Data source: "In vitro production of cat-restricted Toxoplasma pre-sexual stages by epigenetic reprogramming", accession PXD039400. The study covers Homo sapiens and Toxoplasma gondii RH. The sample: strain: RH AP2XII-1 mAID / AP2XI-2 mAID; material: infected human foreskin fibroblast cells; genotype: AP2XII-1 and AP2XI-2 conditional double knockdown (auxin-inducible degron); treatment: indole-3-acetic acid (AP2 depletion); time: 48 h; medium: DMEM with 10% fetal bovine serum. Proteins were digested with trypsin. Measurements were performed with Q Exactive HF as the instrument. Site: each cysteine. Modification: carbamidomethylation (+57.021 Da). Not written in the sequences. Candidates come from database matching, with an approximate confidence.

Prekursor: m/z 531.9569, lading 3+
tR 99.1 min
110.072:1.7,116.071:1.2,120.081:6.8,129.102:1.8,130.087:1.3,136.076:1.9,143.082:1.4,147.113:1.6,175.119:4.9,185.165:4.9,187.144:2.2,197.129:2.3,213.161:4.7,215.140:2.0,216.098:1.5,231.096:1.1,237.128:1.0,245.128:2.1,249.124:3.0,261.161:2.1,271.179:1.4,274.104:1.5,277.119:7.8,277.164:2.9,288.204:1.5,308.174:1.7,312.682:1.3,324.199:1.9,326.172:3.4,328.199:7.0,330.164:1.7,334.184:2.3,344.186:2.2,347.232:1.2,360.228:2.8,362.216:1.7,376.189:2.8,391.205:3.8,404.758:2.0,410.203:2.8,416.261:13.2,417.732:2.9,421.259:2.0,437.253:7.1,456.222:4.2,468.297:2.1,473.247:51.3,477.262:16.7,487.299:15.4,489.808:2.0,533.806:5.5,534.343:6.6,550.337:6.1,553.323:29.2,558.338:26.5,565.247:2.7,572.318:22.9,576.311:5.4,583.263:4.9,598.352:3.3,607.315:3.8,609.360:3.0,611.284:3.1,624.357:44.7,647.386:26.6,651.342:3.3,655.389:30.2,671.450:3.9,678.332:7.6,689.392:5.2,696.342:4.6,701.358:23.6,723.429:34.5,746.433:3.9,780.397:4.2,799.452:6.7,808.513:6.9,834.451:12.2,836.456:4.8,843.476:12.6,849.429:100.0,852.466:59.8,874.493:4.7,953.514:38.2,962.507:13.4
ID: SAWHTLVGSPAAQLR
Certainty: confident, 99%
Not ruled out: nothing close
PTMs: none
Monoisotopic mass: 1592.8423 Da
Matched intensity: 16%
Cleavages seen: 9 of 14
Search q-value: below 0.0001
Species: Toxoplasma gondii
Precursor neutral mass: 1592.849 Da
Order not fixed by the main ion series: S1-T5, G8-S9
Interpreted peaks: imm H at 110.072; y1 at 175.119; y2-NH3 at 271.179; y2 at 288.204; y6++ at 328.199; y3 at 416.261; y4 at 487.299; y5 at 558.338; b5-H2O at 565.247; b5 at 583.263; y6 at 655.389; b6-H2O at 678.332; b6 at 696.342; y8 at 799.452